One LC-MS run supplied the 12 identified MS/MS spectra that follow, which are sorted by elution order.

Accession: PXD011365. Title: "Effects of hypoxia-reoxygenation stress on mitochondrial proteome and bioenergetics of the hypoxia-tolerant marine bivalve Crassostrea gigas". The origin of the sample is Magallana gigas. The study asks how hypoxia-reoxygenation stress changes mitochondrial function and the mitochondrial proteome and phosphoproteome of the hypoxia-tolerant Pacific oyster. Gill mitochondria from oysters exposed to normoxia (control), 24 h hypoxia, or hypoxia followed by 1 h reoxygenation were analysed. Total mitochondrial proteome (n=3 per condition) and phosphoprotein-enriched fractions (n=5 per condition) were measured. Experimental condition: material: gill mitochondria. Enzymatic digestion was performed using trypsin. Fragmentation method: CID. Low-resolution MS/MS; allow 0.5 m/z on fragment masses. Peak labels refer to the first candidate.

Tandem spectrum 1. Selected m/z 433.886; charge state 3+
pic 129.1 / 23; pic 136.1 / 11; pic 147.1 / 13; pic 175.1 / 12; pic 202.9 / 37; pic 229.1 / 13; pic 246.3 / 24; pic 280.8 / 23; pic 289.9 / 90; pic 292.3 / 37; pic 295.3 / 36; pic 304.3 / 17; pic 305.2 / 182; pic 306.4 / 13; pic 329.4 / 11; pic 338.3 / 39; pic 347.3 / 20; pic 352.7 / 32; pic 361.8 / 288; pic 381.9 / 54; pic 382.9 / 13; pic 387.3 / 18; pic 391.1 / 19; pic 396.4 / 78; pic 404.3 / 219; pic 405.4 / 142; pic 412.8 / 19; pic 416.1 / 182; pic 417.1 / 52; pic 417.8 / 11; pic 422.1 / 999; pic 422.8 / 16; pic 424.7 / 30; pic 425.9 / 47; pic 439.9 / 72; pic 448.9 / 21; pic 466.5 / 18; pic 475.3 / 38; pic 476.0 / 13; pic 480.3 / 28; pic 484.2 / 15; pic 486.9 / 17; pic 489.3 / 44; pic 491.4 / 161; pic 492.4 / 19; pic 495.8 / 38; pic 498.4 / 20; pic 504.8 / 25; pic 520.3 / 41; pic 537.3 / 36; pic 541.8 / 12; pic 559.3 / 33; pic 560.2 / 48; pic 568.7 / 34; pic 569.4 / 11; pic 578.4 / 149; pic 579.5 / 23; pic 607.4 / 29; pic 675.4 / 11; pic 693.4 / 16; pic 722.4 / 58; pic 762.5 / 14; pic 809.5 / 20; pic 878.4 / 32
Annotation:
b6++ 361.8
y4+ 404.3
y3+ 305.2
y5+ 491.4
y6+ 578.4
y6++ 289.9
b6+ 722.4
b9-H2O++ 489.3
b4+ 520.3
y7-H2O++ 338.3
b2+ 292.3
b5+ 607.4
y10++ 504.8
y5++ 246.3
y6+ iso1 579.5
y1-H2O+ 129.1
b9++ 498.4
y7++ 347.3
b7+ 809.5
y5+ iso1 492.4
y7+ 693.4
Possible peptides:
1) YKIDSDSSVSAK | almost certain, 99%

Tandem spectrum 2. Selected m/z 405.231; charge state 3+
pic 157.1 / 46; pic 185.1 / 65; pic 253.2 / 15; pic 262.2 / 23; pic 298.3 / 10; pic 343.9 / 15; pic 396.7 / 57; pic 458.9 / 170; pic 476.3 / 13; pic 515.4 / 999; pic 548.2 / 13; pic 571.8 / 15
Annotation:
y9++ 515.4
y8++ 458.9
b2+ 185.1
a2+ 157.1
Possible peptides:
1) ALLVDKDQSPK | highly likely, 90%

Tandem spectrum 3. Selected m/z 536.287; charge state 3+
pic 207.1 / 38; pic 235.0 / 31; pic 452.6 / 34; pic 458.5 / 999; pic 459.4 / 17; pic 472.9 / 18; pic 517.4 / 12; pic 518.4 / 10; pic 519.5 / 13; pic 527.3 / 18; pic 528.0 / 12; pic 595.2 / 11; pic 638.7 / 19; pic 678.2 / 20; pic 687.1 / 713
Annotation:
y12+++ 458.5
y12++ 687.1
a2+ 207.1
b2+ 235.0
Possible peptides:
1) AYPSNTIIHHQIGR | highly likely, 90%

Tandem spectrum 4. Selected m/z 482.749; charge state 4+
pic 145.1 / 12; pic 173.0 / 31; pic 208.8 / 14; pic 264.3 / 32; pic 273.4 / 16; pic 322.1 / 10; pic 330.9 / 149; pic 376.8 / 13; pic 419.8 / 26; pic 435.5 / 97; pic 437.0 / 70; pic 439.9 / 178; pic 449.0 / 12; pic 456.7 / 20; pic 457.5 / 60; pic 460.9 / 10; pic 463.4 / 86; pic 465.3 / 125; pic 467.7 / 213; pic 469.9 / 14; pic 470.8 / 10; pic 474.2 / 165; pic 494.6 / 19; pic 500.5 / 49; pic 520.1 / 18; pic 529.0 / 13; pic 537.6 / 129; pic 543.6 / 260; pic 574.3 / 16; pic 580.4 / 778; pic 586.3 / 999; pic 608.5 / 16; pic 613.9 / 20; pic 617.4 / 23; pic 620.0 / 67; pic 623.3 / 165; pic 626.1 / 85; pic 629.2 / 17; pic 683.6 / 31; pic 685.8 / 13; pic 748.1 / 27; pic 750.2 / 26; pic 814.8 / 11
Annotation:
y14+++ 586.3
y14-H2O+++ or y14-NH3+++ 580.4
y13+++ 543.6
y5++ 330.9
y7++ 437.0
y11+++ 457.5
y12+++ 500.5
b2+ 173.0
y10+++ 419.8
y12++ 750.2
Possible peptides:
1) ATQEEIERVPDDELKR | almost certain, 99%

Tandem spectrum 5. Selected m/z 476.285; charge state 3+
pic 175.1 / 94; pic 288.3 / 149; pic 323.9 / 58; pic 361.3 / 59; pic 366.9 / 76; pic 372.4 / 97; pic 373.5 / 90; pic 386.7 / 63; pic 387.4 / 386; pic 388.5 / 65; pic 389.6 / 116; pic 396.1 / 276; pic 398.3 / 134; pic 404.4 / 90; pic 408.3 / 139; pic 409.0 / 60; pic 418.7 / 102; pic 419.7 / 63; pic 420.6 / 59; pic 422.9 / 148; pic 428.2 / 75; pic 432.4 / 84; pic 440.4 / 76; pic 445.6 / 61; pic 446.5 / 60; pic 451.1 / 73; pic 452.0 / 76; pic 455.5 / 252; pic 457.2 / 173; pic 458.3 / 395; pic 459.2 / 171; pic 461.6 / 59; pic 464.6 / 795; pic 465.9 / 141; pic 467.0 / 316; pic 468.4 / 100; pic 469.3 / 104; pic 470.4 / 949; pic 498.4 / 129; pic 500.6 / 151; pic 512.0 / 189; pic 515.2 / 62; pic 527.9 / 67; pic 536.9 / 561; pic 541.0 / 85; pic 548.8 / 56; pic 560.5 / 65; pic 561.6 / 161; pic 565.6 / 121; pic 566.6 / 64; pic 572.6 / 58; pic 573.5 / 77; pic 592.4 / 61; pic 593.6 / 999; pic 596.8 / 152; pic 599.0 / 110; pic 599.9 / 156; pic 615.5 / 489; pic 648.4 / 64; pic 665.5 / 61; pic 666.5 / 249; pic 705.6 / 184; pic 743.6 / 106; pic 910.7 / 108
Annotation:
y10++ 593.6
p-H2O+++ 470.4
b8++ 464.6
y9++ 536.9
y5+ 615.5
y3+ 387.4
b8-H2O++ 455.5
b6-H2O+ 666.5
b9-H2O++ 512.0
b10-H2O++ 561.6
y4+ 500.6
y2+ 288.3
y7++ 422.9
y6+ 743.6
b4+ 469.3
y6++ 372.4
y1+ 175.1
y3+ iso1 388.5
Possible peptides:
1) QILNNTKDIVLR | almost certain, 99%

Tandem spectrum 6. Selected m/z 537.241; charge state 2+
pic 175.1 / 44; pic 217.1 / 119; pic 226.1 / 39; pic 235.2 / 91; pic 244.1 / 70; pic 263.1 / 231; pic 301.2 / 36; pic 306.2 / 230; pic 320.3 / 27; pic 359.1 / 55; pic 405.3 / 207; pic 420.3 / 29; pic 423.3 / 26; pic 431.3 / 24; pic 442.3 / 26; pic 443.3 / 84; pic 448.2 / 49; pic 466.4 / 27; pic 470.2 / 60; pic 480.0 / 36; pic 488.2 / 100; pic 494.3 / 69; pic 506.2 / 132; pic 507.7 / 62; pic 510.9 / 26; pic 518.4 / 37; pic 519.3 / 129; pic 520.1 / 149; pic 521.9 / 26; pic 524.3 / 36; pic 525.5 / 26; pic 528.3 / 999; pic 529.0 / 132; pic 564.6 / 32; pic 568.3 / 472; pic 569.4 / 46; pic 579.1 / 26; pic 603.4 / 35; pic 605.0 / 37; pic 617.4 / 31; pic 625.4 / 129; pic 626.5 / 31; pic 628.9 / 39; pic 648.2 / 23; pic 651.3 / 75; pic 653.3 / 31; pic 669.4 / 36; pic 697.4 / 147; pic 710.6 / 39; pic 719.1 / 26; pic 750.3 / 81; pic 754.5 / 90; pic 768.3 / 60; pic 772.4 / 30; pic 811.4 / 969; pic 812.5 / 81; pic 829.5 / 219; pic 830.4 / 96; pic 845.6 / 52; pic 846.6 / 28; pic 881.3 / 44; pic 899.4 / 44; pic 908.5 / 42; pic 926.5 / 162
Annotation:
p-H2O++ 528.3
y7+ 811.4
y4+ 568.3
b2+ 263.1
y2+ 306.2
y3+ 405.3
y8+ 926.5
y5+ 697.4
b5+ 506.2
b5-H2O+ 488.2
a2+ 235.2
y6+ 754.5
y7+ iso1 812.5
b7-H2O+ 750.3
b6-H2O+ 651.3
b7+ 768.3
b4-H2O+ 359.1
y4+ iso1 569.4
y1+ 175.1
b8-H2O+ 881.3
b8+ 899.4
y8-H2O+ 908.5
b6+ 669.4
b3+ 320.3
Possible peptides:
1) FDGGEYVMR | almost certain, 99%

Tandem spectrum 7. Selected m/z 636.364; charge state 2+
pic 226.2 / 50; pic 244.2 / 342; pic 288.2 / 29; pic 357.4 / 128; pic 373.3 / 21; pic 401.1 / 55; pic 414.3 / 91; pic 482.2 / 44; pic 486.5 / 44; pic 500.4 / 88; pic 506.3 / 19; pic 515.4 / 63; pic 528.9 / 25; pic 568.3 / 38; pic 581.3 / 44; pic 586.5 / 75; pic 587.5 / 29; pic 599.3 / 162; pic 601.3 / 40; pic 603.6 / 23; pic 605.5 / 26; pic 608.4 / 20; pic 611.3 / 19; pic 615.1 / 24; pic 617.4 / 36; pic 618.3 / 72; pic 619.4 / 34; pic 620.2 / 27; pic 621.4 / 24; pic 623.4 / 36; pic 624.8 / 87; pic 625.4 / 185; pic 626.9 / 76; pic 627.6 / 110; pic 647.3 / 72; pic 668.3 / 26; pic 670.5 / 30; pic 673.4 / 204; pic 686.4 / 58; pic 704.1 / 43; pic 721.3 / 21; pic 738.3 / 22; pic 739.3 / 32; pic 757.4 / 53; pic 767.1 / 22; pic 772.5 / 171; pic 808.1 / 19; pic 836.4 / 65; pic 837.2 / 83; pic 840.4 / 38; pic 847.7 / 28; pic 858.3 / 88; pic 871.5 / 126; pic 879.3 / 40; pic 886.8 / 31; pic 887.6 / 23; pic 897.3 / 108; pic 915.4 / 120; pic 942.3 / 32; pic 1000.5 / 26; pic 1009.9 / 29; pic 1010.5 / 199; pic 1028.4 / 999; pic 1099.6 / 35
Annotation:
b11+ 1028.4
y2+ 244.2
y7+ 673.4
b11-H2O+ 1010.5
y8+ 772.5
b6+ 599.3
y3+ 357.4
y9+ 871.5
b10+ 915.4
p-H2O++ 627.6
b10-H2O+ 897.3
y4+ 414.3
b9+ 858.3
b5+ 500.4
y5+ 515.4
b7+ 686.4
b4+ 401.1
b8+ 757.4
y2-H2O+ 226.2
b5-H2O+ 482.2
b6-H2O+ 581.3
b9-H2O+ 840.4
y6-H2O+ 568.3
y11+ 1099.6
b8-H2O+ 739.3
b3+ 288.2
b7-H2O+ 668.3
a4+ 373.3
Possible peptides:
1) TADIVVSATGIPK | almost certain, 99%

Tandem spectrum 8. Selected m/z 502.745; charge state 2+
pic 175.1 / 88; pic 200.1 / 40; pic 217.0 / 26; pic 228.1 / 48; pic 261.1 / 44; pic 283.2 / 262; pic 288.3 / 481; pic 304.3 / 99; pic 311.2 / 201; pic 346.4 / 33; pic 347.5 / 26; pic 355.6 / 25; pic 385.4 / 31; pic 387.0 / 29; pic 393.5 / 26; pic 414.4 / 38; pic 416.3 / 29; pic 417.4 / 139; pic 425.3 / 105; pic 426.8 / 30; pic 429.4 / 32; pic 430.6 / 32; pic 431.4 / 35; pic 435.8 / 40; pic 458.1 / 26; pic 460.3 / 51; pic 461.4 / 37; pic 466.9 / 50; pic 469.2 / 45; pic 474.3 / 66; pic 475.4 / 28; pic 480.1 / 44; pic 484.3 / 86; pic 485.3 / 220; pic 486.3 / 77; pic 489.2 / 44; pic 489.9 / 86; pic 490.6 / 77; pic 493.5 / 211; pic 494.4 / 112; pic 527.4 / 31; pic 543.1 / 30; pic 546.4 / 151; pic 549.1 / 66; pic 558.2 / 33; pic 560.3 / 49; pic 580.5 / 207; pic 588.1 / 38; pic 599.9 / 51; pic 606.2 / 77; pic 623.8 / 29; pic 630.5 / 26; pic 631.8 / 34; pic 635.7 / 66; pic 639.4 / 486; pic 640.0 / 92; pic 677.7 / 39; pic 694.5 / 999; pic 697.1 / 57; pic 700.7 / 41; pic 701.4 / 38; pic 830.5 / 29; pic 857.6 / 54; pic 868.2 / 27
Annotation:
y5+ 694.5
a2+ 283.2
y4+ 580.5
b2+ 311.2
y3+ 417.4
b3+ 425.3
y2+ 304.3
y1+ 175.1
y6+ 857.6
b5+ 701.4
b6+ 830.5
Possible peptides:
1) FYNYLER | almost certain, 99%

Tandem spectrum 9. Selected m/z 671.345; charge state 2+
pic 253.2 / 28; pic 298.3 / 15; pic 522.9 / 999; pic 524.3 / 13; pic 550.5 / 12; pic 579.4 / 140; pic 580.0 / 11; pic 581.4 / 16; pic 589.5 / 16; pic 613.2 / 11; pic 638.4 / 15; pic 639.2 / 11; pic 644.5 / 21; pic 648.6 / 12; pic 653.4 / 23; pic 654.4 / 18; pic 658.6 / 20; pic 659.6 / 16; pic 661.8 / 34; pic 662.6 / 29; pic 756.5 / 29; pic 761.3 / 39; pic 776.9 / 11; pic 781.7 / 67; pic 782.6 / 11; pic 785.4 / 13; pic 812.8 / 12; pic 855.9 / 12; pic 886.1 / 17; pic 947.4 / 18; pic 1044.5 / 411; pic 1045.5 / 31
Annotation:
y9++ 522.9
y9+ 1044.5
y10++ 579.4
y7+ 761.3
y9+ iso1 1045.5
b6+ 638.4
Possible peptides:
1) LAIPWGDQENAK | almost certain, 99%

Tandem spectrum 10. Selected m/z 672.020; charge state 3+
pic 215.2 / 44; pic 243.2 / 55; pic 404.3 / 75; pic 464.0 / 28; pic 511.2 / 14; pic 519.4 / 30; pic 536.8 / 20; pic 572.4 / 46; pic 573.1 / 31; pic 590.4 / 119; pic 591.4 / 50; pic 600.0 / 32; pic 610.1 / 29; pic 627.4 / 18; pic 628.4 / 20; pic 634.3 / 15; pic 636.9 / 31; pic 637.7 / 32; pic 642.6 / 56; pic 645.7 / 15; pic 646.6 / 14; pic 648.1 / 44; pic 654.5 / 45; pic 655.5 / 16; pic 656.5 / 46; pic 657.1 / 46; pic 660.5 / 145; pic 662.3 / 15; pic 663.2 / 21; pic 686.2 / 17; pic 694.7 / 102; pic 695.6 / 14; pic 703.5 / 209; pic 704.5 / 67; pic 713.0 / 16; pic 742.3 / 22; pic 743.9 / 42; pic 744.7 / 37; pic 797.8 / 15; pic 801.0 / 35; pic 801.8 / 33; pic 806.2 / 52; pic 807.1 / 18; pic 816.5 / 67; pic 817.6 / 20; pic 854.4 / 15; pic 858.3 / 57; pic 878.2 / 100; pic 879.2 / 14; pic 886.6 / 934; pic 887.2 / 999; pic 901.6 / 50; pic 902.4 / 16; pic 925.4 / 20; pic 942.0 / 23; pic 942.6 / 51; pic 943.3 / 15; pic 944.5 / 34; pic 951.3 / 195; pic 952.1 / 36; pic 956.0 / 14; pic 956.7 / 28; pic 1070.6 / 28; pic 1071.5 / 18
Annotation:
y17++ 886.6
y7+ 703.5
y18++ 951.3
y6+ 590.4
y13++ 694.7
b17++ 878.2
y4+ 404.3
y7+ iso1 704.5
y8+ 816.5
y16++ 858.3
b15++ 806.2
y6+ iso1 591.4
b12++ 656.5
a2+ 215.2
y14++ 743.9
y15++ 801.0
y9+ 944.5
b11++ 600.0
y12++ 636.9
y5+ 519.4
b10+ 1070.6
b7+ 742.3
y10++ 536.8
y8+ iso1 817.6
b6+ 627.4
b10+ iso1 1071.5
Possible peptides:
1) LEGNNVDEAKQILADSGLK | almost certain, 99%

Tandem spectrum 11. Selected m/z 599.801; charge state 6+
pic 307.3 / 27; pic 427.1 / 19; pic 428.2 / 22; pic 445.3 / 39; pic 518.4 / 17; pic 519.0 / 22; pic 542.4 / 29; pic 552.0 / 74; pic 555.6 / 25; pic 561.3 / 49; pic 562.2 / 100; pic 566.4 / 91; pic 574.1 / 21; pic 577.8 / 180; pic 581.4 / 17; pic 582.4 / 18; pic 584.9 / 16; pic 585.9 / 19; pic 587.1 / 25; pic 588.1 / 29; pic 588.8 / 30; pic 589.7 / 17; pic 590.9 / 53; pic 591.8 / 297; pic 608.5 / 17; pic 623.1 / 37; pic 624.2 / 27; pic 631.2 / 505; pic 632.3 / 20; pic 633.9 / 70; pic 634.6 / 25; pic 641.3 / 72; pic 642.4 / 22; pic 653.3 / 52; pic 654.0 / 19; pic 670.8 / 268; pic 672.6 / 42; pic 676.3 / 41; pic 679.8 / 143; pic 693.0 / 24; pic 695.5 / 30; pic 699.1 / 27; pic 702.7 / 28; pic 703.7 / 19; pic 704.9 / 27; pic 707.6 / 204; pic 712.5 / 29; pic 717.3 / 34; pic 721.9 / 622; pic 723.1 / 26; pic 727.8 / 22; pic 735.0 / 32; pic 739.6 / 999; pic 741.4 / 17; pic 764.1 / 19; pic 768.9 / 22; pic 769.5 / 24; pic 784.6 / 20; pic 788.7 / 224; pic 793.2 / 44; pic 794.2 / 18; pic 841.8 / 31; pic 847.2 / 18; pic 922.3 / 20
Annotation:
b13++ 707.6
b6+ 641.3
b4+ 445.3
b5+ 542.4
b8+ 769.5
b4-NH3+ 428.2
b6+ iso1 642.4
Possible peptides:
1) SNNEPVAGFFTHIGEQNVVHHLWGYKDLQTR | highly likely, 90%

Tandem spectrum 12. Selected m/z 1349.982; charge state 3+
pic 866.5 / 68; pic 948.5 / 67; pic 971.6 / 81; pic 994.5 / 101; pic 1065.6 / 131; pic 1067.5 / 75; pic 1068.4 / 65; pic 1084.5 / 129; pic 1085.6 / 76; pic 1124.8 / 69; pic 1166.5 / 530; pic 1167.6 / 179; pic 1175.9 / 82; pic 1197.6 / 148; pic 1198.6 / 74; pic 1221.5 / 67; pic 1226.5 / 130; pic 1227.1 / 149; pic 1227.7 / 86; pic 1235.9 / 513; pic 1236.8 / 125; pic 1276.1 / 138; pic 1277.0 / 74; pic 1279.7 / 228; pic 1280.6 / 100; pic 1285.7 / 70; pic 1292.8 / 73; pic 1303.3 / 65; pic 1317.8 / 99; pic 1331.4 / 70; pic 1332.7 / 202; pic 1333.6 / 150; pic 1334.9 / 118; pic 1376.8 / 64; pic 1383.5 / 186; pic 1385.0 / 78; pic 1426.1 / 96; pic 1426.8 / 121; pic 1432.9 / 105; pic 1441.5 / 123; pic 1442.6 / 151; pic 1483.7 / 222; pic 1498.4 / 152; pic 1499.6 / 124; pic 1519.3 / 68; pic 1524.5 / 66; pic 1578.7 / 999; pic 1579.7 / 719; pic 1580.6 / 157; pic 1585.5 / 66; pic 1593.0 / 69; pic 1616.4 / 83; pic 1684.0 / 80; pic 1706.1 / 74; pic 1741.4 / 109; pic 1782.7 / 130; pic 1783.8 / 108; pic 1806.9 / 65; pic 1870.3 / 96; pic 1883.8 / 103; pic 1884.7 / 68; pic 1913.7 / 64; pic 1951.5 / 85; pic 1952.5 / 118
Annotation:
y14+ 1578.7
y14+ iso1 1579.7
y10+ 1166.5
b22++ 1235.9
y11+ 1279.7
b12+ 1383.5
y10+ iso1 1167.6
b11+ 1197.6
y9+ 1065.6
b22-H2O++ 1226.5
b10+ 1084.5
b26++ 1441.5
b32++ 1741.4
y17+ 1883.8
y8+ 994.5
y11+ iso1 1280.6
y25++ 1426.1
b34++ 1870.3
b35++ 1951.5
y21++ 1175.9
b25++ 1385.0
b10+ iso1 1085.6
b11+ iso1 1198.6
b31++ 1706.1
y17+ iso1 1884.7
Possible peptides:
1) LGKAPEMEDILWDSLTDSYTGFPMAITAENLAEQYK | almost certain, 99%